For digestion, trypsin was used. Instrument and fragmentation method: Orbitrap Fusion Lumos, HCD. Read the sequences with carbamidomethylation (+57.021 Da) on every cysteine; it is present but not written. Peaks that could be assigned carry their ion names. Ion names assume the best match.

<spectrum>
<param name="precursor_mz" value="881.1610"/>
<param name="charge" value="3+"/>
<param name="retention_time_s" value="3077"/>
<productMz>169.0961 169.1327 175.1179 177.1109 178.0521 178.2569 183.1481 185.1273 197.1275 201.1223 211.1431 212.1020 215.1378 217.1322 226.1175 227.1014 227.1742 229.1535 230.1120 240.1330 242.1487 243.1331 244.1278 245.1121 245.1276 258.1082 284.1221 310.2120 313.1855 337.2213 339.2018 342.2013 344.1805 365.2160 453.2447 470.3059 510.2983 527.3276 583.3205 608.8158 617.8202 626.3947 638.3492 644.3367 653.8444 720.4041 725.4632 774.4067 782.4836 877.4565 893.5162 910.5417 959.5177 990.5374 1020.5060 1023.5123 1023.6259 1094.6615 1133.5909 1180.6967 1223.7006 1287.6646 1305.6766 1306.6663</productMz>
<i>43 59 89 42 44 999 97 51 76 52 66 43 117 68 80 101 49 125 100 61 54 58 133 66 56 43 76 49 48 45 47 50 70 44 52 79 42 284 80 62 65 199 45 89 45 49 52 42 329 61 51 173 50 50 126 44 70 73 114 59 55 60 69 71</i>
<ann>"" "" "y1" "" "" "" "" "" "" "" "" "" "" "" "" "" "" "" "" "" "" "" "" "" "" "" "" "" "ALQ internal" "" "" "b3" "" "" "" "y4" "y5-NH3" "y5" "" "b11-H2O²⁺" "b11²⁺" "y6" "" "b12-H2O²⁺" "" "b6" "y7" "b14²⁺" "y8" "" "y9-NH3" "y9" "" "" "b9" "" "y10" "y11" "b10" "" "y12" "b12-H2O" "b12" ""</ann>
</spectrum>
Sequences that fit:
1. VLEQHINDAITALEALQGVVGPVVR, 0.99
Calculated mass: 2640.4599 Da | Intensity explained: 39% | Cleavages seen: 16 of 24